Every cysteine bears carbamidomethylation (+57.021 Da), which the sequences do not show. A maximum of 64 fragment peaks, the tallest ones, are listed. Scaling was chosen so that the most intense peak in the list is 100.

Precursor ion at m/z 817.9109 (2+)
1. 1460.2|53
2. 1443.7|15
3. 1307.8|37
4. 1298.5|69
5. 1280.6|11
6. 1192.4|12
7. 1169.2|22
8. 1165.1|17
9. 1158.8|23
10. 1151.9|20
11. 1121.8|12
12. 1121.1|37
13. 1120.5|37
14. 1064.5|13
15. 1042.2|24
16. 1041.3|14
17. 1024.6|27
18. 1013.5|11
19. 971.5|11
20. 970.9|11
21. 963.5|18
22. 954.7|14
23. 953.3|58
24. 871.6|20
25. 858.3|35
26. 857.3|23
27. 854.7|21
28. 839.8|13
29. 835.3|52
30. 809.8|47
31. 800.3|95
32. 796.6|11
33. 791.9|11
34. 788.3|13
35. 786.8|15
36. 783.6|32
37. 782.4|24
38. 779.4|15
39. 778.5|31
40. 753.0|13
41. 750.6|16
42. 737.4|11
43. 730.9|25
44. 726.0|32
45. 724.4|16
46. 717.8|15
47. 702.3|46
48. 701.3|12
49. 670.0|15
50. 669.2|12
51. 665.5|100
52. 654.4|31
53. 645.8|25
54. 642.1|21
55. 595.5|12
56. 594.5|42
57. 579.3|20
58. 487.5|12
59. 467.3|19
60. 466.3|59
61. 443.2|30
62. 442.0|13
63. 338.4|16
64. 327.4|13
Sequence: VDIDQTQGLAQQYR 0.99
PTMs: none | Elemental formula: C69H111N21O25 | Monoisotopic mass: 1633.8060 Da | Error: +0.8 ppm | Share of listed intensity explained: 43% | Bonds covered: 10 of 13 | Residues the ladder does not order: V1-I3, Y13-R14
Ions assigned:
1. 1460.2|53 (?)
2. 1443.7|15 (b(13)-NH3+)
3. 1307.8|37 (y(11)+)
4. 1298.5|69 (?)
5. 1280.6|11 (b(12)-NH3+)
6. 1192.4|12 (?)
7. 1169.2|22 (?)
8. 1165.1|17 (?)
9. 1158.8|23 (?)
10. 1151.9|20 (?)
11. 1121.8|12 (?)
12. 1121.1|37 (?)
13. 1120.5|37 (?)
14. 1064.5|13 (y(9)+)
15. 1042.2|24 (?)
16. 1041.3|14 (?)
17. 1024.6|27 (b(10)-NH3+)
18. 1013.5|11 (?)
19. 971.5|11 (?)
20. 970.9|11 (?)
21. 963.5|18 (y(8)+)
22. 954.7|14 (?)
23. 953.3|58 (?)
24. 871.6|20 (?)
25. 858.3|35 (?)
26. 857.3|23 (b(8)+)
27. 854.7|21 (?)
28. 839.8|13 (?)
29. 835.3|52 (y(7)+)
30. 809.8|47 (parent-NH3++)
31. 800.3|95 (b(7)+)
32. 796.6|11 (?)
33. 791.9|11 (?)
34. 788.3|13 (?)
35. 786.8|15 (?)
36. 783.6|32 (?)
37. 782.4|24 (b(7)-H2O+)
38. 779.4|15 (y(6)+ isotope)
39. 778.5|31 (y(6)+)
40. 753.0|13 (?)
41. 750.6|16 (?)
42. 737.4|11 (?)
43. 730.9|25 (?)
44. 726.0|32 (?)
45. 724.4|16 (?)
46. 717.8|15 (?)
47. 702.3|46 (?)
48. 701.3|12 (?)
49. 670.0|15 (?)
50. 669.2|12 (?)
51. 665.5|100 (y(5)+)
52. 654.4|31 (y(11)++ or b(6)-H2O+)
53. 645.8|25 (?)
54. 642.1|21 (?)
55. 595.5|12 (y(4)+ isotope)
56. 594.5|42 (y(4)+)
57. 579.3|20 (?)
58. 487.5|12 (?)
59. 467.3|19 (y(3)+ isotope)
60. 466.3|59 (y(3)+)
61. 443.2|30 (b(4)+)
62. 442.0|13 (?)
63. 338.4|16 (y(2)+)
64. 327.4|13 (?)

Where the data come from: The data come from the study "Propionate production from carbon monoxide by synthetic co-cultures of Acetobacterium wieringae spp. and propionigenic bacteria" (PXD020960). The study's record names Acetobacterium wieringae and Anaerotignum neopropionicum DSM 3847. Sample conditions: strain: Acetobacterium wieringae strain JM + Anaerotignum neopropionicum DSM 3847; material: cell pellet; treatment: carbon monoxide with 20 mM acetate; medium: basal medium with 1 mM formate, 0.1 g/L yeast extract, 20 mM acetate, CO/N2/CO2 (50:30:20) headspace; time: day 15; extract: SDS lysate, in-gel trypsin digest; fraction: gel slice 4. Enzymatic digestion was performed using trypsin. Mass spectrometer: LTQ Orbitrap. Fragmentation method: CID. The fragment scans are low resolution (about ±0.5 m/z).